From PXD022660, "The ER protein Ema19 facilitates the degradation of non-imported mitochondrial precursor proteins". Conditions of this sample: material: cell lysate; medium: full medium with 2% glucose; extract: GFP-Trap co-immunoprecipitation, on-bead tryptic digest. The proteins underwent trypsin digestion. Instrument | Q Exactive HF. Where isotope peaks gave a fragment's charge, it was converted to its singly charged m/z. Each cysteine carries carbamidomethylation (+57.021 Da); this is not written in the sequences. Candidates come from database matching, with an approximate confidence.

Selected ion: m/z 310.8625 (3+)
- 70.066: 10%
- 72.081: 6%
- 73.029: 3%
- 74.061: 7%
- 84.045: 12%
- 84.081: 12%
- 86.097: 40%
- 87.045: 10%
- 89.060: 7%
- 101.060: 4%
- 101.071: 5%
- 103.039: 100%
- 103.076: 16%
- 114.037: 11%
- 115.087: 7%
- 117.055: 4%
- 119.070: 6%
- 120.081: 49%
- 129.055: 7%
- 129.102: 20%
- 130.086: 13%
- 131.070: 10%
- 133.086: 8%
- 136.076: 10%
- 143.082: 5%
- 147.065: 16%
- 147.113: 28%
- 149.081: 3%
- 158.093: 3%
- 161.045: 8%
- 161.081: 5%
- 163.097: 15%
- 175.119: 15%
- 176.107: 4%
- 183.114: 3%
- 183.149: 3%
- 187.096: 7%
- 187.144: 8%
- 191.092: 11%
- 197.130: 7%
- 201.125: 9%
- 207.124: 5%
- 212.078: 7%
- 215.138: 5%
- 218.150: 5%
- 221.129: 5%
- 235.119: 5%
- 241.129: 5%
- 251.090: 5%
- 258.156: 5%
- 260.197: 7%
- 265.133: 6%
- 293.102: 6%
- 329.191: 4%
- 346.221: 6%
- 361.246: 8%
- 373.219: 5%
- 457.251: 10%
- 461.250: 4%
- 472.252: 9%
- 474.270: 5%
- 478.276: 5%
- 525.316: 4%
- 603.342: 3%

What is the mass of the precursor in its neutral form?
929.566 Da, calculated as (m/z − 1.00728) × 3.

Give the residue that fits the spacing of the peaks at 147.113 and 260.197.
With a residue mass of 113.084, leucine or isoleucine (L/I) matches the gap of 113.084.

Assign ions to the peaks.
147.113: y1
74.061: y1^2+
260.197: y2
361.246: y3
258.156: b2
329.191: b3
457.251: b4
129.102: y1-H2O
130.086: y1-NH3
241.129: b2-NH3
84.045: imm. Q-NH3
84.081: imm. K-NH3
86.097: imm. L/I
101.071: imm. Q

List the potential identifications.
TRAQLTLK
Estimated confidence: firm, 99%

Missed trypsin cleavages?
The peptide has 1, after R2.